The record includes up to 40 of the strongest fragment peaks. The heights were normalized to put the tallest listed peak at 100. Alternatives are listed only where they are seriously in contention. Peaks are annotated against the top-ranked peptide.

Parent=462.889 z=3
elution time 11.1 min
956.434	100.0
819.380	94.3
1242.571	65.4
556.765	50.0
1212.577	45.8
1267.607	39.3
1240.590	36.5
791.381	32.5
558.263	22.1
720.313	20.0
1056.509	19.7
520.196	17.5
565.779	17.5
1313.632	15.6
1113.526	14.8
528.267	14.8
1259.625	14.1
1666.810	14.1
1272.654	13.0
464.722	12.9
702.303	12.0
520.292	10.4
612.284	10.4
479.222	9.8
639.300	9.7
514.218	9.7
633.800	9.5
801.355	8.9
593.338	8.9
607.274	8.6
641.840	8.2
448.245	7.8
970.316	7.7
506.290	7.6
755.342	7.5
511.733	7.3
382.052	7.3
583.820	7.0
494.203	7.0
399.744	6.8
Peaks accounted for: 520.196 b4; 720.313 b6; 819.380 b7; 956.434 b8; 528.267 b9^2+; 556.765 b10^2+; 1240.590 b11; 702.303 b6-H2O; 801.355 b7-H2O; 612.284 b11-NH3^2+; 791.381 a7
Call: MRECISVHVGQAG (firm)
Modified residues: none | Calculated mass: 1385.6544 Da | Backbone bonds with an ion: 7 of 12 | Precursor neutral mass: 1385.645 Da

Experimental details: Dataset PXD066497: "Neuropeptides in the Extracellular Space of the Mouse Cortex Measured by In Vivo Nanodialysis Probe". Species: Mus musculus. These peptides were analyzed without prior protease digestion. The instrument used was timsTOF Pro.